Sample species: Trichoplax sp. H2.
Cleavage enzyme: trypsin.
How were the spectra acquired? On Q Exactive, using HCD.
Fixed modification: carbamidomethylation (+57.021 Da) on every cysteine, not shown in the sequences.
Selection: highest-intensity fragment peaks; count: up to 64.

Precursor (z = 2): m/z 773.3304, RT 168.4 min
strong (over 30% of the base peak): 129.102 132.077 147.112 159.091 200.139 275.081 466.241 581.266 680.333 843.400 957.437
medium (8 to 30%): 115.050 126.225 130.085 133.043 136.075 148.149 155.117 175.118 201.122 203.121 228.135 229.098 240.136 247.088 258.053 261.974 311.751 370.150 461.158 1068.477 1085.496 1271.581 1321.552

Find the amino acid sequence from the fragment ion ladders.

With a charge of 2+, the precursor at m/z 773.3304 amounts to 1544.646 Da as a neutral molecule.

Reading from the C-terminal end, the y series starts at water plus a proton (19.018):
y1 175.118: +156.100 = R
y3 466.241: +291.123 = a gap that could be Q + Y
y4 581.266: +115.025 = D
y5 680.333: +99.067 = V
y6 843.400: +163.067 = Y
y7 957.437: +114.037 = N
y8 1085.496: +128.059 = Q
y9 1271.581: +186.085 = W
Subtracting the last y ion from MH+: 274.07 = a gap that could be C(+57.02) + N

For the b series, read from the N-terminus and start from a proton (1.007):
b2 275.081: +274.074 = a gap that could be C(+57.02) + N
b3 461.158: +186.077 = W

Sequence with mass gaps: <274.074>WQNYVD<291.123>R.

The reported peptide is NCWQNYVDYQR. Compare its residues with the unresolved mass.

274.074: NC[Carbamidomethyl], 274.074 by calculation
291.123: YQ, 291.122 by calculation
Its calculated mass is 1544.647 Da, and the precursor gives 1544.646.

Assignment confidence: 99%
Interpreted peaks:
C(cam) immonium: 133.043
Y immonium: 136.075
W immonium: 159.091
y1: 175.118
a2: 247.088
b2-NH3: 258.053
b2: 275.081
b3: 461.158
y3: 466.241
y4: 581.266
y5: 680.333
y6: 843.400
y7: 957.437
y8-NH3: 1068.477
y8: 1085.496
y9: 1271.581